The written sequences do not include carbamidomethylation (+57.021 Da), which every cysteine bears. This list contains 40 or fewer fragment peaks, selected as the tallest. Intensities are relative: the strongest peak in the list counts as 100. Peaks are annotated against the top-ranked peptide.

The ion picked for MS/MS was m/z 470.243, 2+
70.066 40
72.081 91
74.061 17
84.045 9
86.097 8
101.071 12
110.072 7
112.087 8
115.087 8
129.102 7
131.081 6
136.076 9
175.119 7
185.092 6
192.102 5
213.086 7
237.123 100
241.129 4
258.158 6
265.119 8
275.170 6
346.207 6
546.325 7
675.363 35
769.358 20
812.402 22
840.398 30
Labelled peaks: y3 (275.170), y4 (346.207), y6 (546.325), y7 (675.363), b2 (265.119), y1-H2O (129.102), a1 (74.061), a2 (237.123), imm E-H2O (84.045), imm L/I (86.097), imm Y (136.076)
Likeliest peptide: TYESIAGAK (0.99)
Theoretical neutral mass: 938.4709 Da
Intensity explained: 43%
Bond coverage: 4 of 8
Observed mass: 938.471 Da

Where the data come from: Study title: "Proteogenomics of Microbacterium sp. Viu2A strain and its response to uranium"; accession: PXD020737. Sample origin: Microbacterium sp. Recorded for this sample: strain: Viu2A. Digestion: trypsin. The instrument used was Q Exactive HF.